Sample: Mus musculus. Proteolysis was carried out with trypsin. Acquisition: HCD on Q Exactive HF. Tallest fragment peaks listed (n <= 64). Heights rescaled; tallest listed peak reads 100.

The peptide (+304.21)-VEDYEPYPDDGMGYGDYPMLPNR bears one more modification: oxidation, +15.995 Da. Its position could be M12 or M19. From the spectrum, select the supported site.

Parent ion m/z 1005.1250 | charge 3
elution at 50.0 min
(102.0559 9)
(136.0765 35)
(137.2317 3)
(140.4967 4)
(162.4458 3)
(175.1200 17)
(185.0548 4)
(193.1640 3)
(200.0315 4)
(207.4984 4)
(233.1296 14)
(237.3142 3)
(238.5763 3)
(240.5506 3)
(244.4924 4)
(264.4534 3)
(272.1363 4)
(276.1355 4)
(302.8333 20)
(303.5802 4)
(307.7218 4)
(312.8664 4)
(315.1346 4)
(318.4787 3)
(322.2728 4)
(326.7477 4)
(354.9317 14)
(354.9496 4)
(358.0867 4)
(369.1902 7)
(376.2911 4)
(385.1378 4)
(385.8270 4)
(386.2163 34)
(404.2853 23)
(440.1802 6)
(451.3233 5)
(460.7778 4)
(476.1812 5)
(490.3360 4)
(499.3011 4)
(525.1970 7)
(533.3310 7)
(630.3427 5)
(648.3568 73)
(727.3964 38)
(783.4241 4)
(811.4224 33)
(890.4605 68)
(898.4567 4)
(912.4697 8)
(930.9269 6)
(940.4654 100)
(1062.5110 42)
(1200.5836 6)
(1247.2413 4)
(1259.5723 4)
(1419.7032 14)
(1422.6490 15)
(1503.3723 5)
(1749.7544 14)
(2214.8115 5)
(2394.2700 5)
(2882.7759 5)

M12 carries the modification: (+304.21)-VEDYEPYPDDGM(+15.99)GYGDYPMLPNR. Looking at y(6) at 727.3964, y(7) at 890.4605 and y(9) at 1062.5110, the match is with M12, not with M19.

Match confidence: 90%
Ion assignments:
940.4654	b(5)
648.3568	b(3)
890.4605	y(7)
1062.5110	y(9)
727.3964	y(6)
136.0765	imm(Y)
386.2163	y(3)
811.4224	b(4)
404.2853	b(1)
175.1200	y(1)
1422.6490	y(13)-CH4SO
1749.7544	y(16)-CH4SO
102.0559	imm(E)
912.4697	a(5)
369.1902	y(3)-NH3
533.3310	b(2)
1200.5836	b(7)
630.3427	y(5)
783.4241	a(4)
499.3011	y(4)
272.1363	y(2)-NH3
385.1378	int. PDDG
376.2911	a(1)